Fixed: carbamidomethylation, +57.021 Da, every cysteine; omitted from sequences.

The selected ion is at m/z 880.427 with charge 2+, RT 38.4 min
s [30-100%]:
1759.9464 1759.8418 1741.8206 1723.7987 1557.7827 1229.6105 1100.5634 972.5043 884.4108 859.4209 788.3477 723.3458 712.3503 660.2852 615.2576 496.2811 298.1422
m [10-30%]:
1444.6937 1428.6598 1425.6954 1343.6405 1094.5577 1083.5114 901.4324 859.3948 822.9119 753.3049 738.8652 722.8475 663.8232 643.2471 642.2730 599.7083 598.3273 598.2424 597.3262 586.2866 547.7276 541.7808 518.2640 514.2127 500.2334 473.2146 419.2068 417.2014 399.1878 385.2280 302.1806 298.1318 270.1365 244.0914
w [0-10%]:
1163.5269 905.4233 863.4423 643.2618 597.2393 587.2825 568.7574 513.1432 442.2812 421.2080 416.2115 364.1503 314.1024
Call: DSITNEQLFDTSYVK (prob. 99%)
Elemental formula: C77H118N18O29 | Calculated monoisotopic mass: 1758.8312 Da | Intensity explained: 60% | From protein: ABC transporter, periplasmic substrate-binding protein (BruAb2_0753, Q577M9) | Position in protein: 324-338 | Neutral mass: 1758.839 Da | Order not shown by the fragments: S12-K15
Labelled peaks: 244.09 [int NE], 298.14 [b3-H2O], 364.15 [int FDT], 399.19 [b4-H2O], 417.20 [b4], 421.21 [y7-H2O 2+], 496.28 [y4], 514.21 [b5-NH3], 518.26 [int EQLF], 541.78 [y9-H2O 2+], 597.33 [y5], 642.27 [b6-H2O], 643.26 [b6-NH3], 660.29 [b6], 663.82 [y11-NH3 2+], 712.35 [y6], 722.85 [y12 2+], 788.35 [b7], 822.91 [y14 2+], 859.42 [y7], 884.41 [b8-NH3], 901.43 [b8], 972.50 [y8], 1100.56 [y9], 1163.53 [b10], 1229.61 [y10], 1343.64 [y11], 1444.69 [y12], 1557.78 [y13], 1759.84 [parent]

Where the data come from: The sample derives from Brucella abortus. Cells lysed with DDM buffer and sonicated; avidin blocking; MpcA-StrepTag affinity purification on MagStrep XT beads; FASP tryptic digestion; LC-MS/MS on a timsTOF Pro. Conditions of this sample: material: cell lysate; extract: Strep-tag affinity pull-down of MpcA (MagStrep XT beads). Proteins were cut into peptides with trypsin. The instrument in this experiment was timsTOF Pro.